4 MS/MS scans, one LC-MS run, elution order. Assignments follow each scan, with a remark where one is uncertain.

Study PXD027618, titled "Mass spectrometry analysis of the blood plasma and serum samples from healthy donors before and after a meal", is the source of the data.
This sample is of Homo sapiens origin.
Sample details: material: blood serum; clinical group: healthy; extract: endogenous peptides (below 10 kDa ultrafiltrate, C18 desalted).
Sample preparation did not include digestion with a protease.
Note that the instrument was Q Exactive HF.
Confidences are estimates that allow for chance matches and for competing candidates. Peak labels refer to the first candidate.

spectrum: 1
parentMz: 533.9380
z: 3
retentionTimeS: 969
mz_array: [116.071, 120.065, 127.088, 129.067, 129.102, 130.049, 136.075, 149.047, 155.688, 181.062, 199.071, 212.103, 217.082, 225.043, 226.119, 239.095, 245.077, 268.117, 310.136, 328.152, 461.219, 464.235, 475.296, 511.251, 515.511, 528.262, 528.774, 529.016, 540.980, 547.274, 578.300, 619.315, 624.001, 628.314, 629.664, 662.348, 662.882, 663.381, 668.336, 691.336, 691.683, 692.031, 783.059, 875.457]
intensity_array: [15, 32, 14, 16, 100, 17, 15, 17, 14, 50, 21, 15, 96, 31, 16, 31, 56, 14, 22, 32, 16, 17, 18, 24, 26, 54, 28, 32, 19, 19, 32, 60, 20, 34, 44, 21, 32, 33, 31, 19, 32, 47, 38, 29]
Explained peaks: 619.32 = b11-18^2, 528.26 = b9^2, 628.31 = b11^2, 328.15 = y3-17, 120.07 = y1, 668.34 = b12-17^2, 691.34 = b6, 464.24 = b8^2, 212.10 = b2, 268.12 = b5^2
Shortlist:
- NPADHRVHQVTPQT: 85%
Chemical formula: C67H106N24O22; Explained intensity: 23%; Taxon: Homo sapiens; Order taken from the database: N1-P2, A3-H5, V7-H8, V10-T11, P12-Q13

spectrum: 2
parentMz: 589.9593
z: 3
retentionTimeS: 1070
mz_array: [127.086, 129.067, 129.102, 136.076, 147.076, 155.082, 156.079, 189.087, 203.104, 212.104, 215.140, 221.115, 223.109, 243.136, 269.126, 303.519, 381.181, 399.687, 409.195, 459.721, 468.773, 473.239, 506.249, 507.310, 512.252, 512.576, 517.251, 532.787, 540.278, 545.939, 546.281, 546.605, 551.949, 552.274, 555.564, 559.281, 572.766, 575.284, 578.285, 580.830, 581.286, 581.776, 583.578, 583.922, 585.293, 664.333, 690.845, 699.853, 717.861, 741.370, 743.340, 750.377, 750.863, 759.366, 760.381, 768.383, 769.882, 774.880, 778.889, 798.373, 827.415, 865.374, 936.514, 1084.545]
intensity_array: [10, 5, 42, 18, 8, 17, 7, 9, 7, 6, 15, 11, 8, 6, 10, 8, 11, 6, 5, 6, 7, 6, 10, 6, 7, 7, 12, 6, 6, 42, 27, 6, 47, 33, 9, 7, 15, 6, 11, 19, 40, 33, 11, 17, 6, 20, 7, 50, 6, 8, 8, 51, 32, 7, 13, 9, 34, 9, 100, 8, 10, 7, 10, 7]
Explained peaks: 778.89 = y15^2, 750.38 = y14^2, 699.85 = y13^2, 551.95 = y16^3, 769.88 = y15-18^2, 552.27 = y5-18, 664.33 = y12^2, 136.08 = Imm-Y, 221.12 = y2, 827.42 = y16^2, 269.13 = b4, 741.37 = y14-18^2, 203.10 = y2-18, 690.85 = y13-18^2, 212.10 = b3
Shortlist:
- GGPGTASRPSSSRSYVTT: 90%
Chemical formula: C72H118N24O28; Explained intensity: 41%; Taxon: Homo sapiens; Order taken from the database: S7-V16

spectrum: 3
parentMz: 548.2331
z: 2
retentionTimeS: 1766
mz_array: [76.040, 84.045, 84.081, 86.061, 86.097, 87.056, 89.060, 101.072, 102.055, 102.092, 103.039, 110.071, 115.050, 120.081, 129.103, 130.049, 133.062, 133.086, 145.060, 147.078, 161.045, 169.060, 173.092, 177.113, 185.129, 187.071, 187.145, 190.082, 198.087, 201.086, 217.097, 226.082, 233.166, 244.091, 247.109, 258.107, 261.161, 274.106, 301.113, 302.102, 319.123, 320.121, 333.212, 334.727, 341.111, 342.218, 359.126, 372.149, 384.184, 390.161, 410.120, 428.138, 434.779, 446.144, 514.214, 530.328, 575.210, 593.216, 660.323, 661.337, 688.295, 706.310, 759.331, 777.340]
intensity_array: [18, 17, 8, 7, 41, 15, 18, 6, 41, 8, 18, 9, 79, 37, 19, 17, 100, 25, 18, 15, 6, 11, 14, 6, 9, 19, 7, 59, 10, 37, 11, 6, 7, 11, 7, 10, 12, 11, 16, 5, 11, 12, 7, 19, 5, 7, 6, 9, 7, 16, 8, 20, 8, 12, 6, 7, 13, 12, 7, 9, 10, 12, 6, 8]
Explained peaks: 133.06 = y2, 115.05 = y2-18, 190.08 = y3, 86.10 = Imm-L/I, 102.06 = Imm-E, 201.09 = AE internal, 120.08 = Imm-F, 428.14 = b5-18, 187.07 = GE internal, 76.04 = y1, 145.06 = b2, 84.05 = Imm-E-18, 301.11 = y4-18, 390.16 = y5, 173.09 = AE-28 internal, 575.21 = b6-18, 706.31 = b7, 593.22 = b6, 261.16 = FL internal, 320.12 = GDF internal, 446.14 = b5, 169.06 = GE-18 internal, 319.12 = y4, 274.11 = b3, 244.09 = GEG internal, 688.30 = b7-18, 258.11 = AEG internal, 372.15 = y5-18, 185.13 = LA internal, 777.34 = b8, 233.17 = FL-28 internal, 759.33 = b8-18, 226.08 = GEG-18 internal
Shortlist:
- SGEGDFLAEGGG: 99%
Chemical formula: C45H66N12O20; Explained intensity: 70%; Taxon: Homo sapiens; Order taken from the database: S1-G2, G4-D5

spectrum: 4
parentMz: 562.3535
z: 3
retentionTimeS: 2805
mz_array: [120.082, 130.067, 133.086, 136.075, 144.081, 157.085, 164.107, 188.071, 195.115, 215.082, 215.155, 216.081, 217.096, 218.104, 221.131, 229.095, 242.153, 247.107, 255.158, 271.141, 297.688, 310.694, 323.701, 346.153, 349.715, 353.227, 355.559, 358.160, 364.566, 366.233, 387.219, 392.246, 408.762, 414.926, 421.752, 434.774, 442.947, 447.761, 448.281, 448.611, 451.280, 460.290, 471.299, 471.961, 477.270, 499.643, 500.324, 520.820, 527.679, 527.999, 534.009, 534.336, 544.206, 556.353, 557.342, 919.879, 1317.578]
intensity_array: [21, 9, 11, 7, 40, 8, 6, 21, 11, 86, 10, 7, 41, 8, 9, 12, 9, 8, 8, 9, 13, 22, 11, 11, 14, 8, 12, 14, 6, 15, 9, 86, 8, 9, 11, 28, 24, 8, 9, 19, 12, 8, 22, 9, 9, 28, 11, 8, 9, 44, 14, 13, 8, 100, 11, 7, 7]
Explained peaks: none made
Shortlist: none found